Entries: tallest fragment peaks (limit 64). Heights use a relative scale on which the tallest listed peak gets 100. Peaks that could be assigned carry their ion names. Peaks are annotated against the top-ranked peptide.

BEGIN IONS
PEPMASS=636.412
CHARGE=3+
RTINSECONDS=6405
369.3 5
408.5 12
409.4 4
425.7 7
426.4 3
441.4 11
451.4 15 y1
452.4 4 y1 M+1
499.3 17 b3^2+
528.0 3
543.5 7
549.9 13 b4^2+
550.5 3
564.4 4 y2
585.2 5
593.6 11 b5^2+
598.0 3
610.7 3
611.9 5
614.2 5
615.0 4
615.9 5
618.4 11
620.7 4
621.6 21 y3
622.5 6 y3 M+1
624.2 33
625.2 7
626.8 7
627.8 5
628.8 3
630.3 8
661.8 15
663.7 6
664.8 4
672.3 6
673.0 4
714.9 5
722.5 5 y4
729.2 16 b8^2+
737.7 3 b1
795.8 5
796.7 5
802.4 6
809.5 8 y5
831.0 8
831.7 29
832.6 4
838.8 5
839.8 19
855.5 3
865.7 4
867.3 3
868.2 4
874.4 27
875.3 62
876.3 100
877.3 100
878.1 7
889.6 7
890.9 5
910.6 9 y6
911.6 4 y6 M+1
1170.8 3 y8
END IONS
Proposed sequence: (tmtpro)-K(tmtpro)LFTSTGLK(tmtpro)
Posterior probability: 0.99
Modified residues: a TMTpro tag on the N-terminus, a TMTpro tag on K1 and a TMTpro tag on K9
Chemical formula: C70[13C]21H154N14[15N]6O22
Monoisotopic mass: 1906.2073 Da
Share of listed intensity explained: 19%
Taxon: Homo sapiens
Measured neutral mass: 1906.214 Da
Order taken from the database: L2-F3

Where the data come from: The sample analysed here came from Homo sapiens. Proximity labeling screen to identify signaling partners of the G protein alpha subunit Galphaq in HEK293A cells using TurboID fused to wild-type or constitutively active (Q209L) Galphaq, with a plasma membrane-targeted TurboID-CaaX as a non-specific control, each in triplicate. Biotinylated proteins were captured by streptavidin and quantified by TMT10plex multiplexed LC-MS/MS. The enzyme used for digestion was trypsin. For these measurements the instrument was Orbitrap Fusion and fragmentation was done by CID. Fragment masses are of low resolution, good to about 0.5 m/z.